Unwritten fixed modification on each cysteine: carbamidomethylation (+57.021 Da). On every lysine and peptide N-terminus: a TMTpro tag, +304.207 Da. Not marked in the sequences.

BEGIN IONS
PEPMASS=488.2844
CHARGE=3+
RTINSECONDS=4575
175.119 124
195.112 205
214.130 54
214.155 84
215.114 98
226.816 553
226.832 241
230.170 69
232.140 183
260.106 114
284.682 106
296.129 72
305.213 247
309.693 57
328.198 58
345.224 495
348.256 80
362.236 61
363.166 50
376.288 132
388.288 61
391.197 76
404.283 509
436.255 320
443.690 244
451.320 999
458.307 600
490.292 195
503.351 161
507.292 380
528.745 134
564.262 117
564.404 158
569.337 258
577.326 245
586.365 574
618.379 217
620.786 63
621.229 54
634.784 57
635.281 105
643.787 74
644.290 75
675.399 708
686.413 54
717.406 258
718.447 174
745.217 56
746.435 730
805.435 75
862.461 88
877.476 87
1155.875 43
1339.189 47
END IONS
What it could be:
* VVDGAMQIIGR: firm
Precursor mass error: +1.1 ppm
Backbone bonds with an ion: 10 of 10
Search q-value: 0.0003
Observed mass: 1461.831 Da
Residues the ladder does not order: none
Peak identities: y1 +R (175.119), y2 +G (232.140), y3 +I (345.224), y4 +I (458.307), y5 +Q (586.365), y6 +M (717.406), b1 +V (404.283), b2 +V (503.351), b3 +D (618.379), b4 +G (675.399), b5 +A (746.435), b6 +M (877.476), y2-H2O (214.130), y2-NH3 (215.114), y3-NH3 (328.198), y5-NH3 (569.337), a1 (376.288), int(MQ) (260.106), cleaved tag (305.213)

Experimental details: Digestion enzyme: trypsin. These spectra were measured on Orbitrap Fusion Lumos.